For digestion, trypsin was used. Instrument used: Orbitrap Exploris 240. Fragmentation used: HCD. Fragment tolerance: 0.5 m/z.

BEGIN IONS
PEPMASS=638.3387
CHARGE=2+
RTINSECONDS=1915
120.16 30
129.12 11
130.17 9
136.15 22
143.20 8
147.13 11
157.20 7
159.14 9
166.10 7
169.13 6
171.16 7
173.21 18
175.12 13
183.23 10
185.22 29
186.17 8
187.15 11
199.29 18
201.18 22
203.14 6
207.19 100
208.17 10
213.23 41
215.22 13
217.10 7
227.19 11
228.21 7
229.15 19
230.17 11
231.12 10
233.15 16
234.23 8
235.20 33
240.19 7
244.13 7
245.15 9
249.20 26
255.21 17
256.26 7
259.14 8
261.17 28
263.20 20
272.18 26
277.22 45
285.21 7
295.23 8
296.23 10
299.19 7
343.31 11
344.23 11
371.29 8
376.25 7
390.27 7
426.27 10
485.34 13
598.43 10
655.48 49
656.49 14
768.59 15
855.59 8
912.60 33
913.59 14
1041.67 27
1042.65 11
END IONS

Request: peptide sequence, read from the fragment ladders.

Precursor: m/z 638.3387; charge: 2+; neutral mass: 1274.663 Da.

Start at 19.018 (water plus a proton) and follow the y series from the C-terminus:
y1 175.12: +156.10 = R
y2 272.18: +97.06 = P
y3 371.29: +99.11 = V
y4 485.34: +114.05 = N
y5 598.43: +113.09 = L/I
y6 655.48: +57.05 = G
y7 768.59: +113.11 = L/I
y8 855.59: +87.00 = S
y9 912.60: +57.01 = G
y10 1041.67: +129.07 = E
Step from the final y ion to the whole peptide (MH+): 234.00 = residues left unassigned

Putting the steps together: [234.00 Da]EGSLGLNVPR. This is not a full sequence. Read L as L or I.

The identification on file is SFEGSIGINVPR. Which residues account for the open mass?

234.00 = SF (calculated 234.100)
Calculated mass 1274.662 Da; observed 1274.663 Da.

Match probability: 0.99
Annotation:
120.16  imm. F
157.20  y1-H2O
175.12  y1
207.19  a2
217.10  b2-H2O
235.20  b2
255.21  y2-NH3
272.18  y2
371.29  y3
485.34  y4
598.43  y5
655.48  y6
656.49  y6 M+1
768.59  y7
855.59  y8
912.60  y9
913.59  y9 M+1
1041.67  y10
1042.65  y10 M+1